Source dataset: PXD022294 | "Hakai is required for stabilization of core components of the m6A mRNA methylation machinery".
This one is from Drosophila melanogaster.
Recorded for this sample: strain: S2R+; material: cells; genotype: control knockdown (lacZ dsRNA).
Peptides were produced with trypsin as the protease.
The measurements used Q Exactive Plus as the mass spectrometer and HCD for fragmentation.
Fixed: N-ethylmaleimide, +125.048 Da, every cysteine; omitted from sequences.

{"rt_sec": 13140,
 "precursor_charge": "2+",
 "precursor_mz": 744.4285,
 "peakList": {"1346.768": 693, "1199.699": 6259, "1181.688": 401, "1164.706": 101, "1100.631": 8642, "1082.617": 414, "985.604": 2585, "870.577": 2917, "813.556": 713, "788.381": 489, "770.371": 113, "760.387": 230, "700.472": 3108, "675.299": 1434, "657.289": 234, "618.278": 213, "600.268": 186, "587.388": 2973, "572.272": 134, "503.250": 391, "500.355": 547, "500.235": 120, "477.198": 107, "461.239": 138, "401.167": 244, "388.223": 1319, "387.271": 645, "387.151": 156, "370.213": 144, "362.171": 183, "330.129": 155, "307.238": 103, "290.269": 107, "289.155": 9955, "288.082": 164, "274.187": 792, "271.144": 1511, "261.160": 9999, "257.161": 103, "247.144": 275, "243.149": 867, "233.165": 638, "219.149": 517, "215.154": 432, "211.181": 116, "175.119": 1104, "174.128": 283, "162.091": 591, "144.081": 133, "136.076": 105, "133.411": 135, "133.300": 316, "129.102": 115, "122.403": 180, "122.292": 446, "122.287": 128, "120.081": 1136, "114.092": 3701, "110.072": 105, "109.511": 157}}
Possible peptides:
#1 [Acetyl]-VFVDDGLISLIVR [0.75]
#2 other [0.25]
Observed mass: 1486.842 Da
Assignments:
- a1, 114.092
- imm(F), 120.081
- y1, 175.119
- internal-FV-CO, 219.149
- internal-FV, 247.144
- y2-NH3, 257.161
- a2, 261.160
- b2-H2O, 271.144
- y2, 274.187
- internal-DDG, 288.082
- b2, 289.155
- internal-VDD, 330.129
- internal-FVD, 362.171
- b3-H2O, 370.213
- internal-VDDG, 387.151
- y3, 387.271
- b3, 388.223
- internal-DDGL, 401.167
- internal-FVDD, 477.198
- y4, 500.355
- b4, 503.250
- y5, 587.388
- b5-H2O, 600.268
- b5, 618.278
- b6-H2O, 657.289
- b6, 675.299
- y6, 700.472
- a7, 760.387
- b7-H2O, 770.371
- b7, 788.381
- y7, 813.556
- y8, 870.577
- y9, 985.604
- y10-H2O, 1082.617
- y10, 1100.631
- y11-H2O, 1181.688
- y11, 1199.699
- y12, 1346.768